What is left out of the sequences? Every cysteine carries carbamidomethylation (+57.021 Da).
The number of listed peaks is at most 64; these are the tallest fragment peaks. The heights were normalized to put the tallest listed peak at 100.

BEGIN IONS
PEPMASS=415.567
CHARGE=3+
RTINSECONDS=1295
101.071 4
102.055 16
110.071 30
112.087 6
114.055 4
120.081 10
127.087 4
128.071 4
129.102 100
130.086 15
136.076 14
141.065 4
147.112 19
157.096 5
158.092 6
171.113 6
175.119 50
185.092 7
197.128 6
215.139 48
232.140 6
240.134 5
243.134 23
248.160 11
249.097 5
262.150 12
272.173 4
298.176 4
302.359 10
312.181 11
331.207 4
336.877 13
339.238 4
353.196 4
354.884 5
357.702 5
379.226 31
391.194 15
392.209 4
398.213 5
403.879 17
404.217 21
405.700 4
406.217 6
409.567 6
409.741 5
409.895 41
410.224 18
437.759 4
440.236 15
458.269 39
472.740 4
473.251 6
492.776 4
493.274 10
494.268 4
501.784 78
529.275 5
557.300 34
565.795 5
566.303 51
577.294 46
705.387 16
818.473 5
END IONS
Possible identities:
  IESPLKHQHR (confidence 0.99)
Modified residues: none | Molecular formula: C54H89N19O15 | Calculated mass: 1243.6786 Da | Cleavages seen: 9 of 9 | Protein: mRNA export factor RAE1 (RAE1, P78406) | Taxon: Homo sapiens
Fragment annotation:
101.071 Q immonium
102.055 E immonium
110.071 H immonium
112.087 R-NH3 immonium
157.096 int SP-CO
158.092 y1-NH3
175.119 y1
185.092 int SP
215.139 a2
243.134 b2
298.176 int SPL
312.181 y2
339.238 int PLK
353.196 y5++
409.567 precursor-H2O+++
409.741 y6++
409.895 precursor-NH3+++
440.236 y3
458.269 y7++
492.776 y8-H2O++
493.274 y8-NH3++
501.784 y8++
557.300 y9-H2O++
566.303 y9++
577.294 y4
705.387 y5
818.473 y6

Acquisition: The biological material was derived from Homo sapiens. Recorded for this sample: material: cultured breast cancer cells. For digestion, trypsin was used. Fragmentation | HCD.